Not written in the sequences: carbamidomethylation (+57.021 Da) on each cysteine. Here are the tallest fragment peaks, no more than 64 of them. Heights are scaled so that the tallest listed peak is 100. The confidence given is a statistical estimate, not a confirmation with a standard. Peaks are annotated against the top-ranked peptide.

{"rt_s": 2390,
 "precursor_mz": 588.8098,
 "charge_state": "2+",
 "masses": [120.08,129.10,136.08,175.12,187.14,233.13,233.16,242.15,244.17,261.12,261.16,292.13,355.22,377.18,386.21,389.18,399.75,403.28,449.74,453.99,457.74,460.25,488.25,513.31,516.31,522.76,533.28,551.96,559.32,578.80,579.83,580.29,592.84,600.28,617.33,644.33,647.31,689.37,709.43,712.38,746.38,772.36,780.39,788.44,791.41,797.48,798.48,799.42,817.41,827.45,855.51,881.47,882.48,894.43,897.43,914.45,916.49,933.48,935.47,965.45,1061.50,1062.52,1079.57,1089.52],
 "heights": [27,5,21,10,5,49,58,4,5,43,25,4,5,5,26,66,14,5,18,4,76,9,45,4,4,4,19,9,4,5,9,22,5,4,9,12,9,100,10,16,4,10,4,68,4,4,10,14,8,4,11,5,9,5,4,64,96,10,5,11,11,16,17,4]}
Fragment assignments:
y1 +R: 175.12
y3 +PN: 386.21
y4 +F: 533.28
y6 +VG: 689.37
y7 +V: 788.44
y8 +Q: 916.49
y9 +Y: 1079.57
b2 +PY: 261.12
b3 +Q: 389.18
b4 +V: 488.25
b6 +VG: 644.33
b7 +F: 791.41
a2: 233.13
a4: 460.25
internal YQ: 292.13
imm(F): 120.08
imm(Y): 136.08
First choice: PYQVVGFPNR (confidence 0.99)
Formula: C55H81N15O14 | Calculated monoisotopic mass: 1175.6087 Da | Bonds covered: 7 of 9 | Protein: Cell adhesion molecule-related/down-regulated by oncogenes (CDON, Q4KMG0) | Location: 812-821 | Protein's organism: Homo sapiens | Precursor neutral mass: 1175.605 Da | Order not shown by the fragments: V5-G6, P8-N9

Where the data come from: Species: Homo sapiens. Peptides were produced with trypsin as the protease. Fragmentation mode: HCD.